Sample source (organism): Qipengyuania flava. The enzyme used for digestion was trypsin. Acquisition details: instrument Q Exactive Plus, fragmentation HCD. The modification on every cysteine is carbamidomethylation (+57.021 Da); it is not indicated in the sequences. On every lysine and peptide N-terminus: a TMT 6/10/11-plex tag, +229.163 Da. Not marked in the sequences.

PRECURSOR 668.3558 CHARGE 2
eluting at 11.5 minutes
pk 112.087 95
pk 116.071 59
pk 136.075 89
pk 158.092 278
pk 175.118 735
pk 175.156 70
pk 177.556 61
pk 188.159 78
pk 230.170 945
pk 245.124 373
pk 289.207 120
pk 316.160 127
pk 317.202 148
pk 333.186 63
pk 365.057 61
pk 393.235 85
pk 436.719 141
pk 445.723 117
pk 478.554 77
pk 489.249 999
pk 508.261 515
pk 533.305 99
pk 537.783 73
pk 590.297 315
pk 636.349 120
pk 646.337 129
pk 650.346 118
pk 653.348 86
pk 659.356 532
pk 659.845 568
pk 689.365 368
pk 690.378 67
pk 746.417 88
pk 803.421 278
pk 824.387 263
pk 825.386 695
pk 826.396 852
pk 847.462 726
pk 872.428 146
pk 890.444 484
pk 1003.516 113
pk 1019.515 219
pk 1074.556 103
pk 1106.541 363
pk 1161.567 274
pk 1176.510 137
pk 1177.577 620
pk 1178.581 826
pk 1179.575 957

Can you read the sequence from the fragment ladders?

Precursor m/z 668.3558 at 2+ works out to 1334.697 Da neutral mass.

y ladder from the C-terminus, baseline water + proton = 19.018:
y1 175.118: +156.100 = R
y3 333.186: +158.068 = possibly A + S, or G + T (order not shown)
y5 533.305: +200.119 = possibly L/I + S, or T + V (order not shown)
y7 746.417: +213.112 = possibly G + R, or N + V (order not shown)
y8 847.462: +101.045 = T
y10 1019.515: +172.053 = possibly D + G (order not shown)
Remainder from the last y ion to MH+: 316.19 = S with the terminal +229.16

b ladder from the N-terminus, baseline proton = 1.007:
b1 317.202: +316.195 = S with the terminal +229.16
b3 489.249: +172.047 = possibly D + G (order not shown)
b4 590.297: +101.048 = T
b5 689.365: +99.068 = V
b6 803.421: +114.056 = N
b7 890.444: +87.023 = S
b8 1003.516: +113.072 = L/I
b9 1074.556: +71.040 = A
Delta (MH+ - H2O - last b): 243.14 = possibly R + S (order not shown)

Joining the ladders at b 1074.556 and y 175.118: 87.04 = S

That gives S[172.047]TVNSLASR; these steps do not settle the rest. L stands for leucine or isoleucine, which have the same mass.

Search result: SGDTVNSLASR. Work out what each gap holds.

172.047 = GD (calculated 172.048)
Its calculated mass is 1334.699 Da, and the precursor gives 1334.697.

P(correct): 0.99
Fragment matches:
* 112.087 = imm(R-NH3)
* 158.092 = y1-NH3
* 175.118 = y1
* 230.170 = tag ion
* 245.124 = y2-NH3
* 289.207 = a1
* 316.160 = y3-NH3
* 317.202 = b1
* 333.186 = y3
* 489.249 = b3
* 533.305 = y5
* 590.297 = b4
* 659.356 = precursor-H2O²⁺
* 659.845 = precursor-NH3²⁺
* 689.365 = b5
* 746.417 = y7
* 803.421 = b6
* 847.462 = y8
* 872.428 = b7-H2O
* 890.444 = b7
* 1003.516 = b8
* 1019.515 = y10
* 1074.556 = b9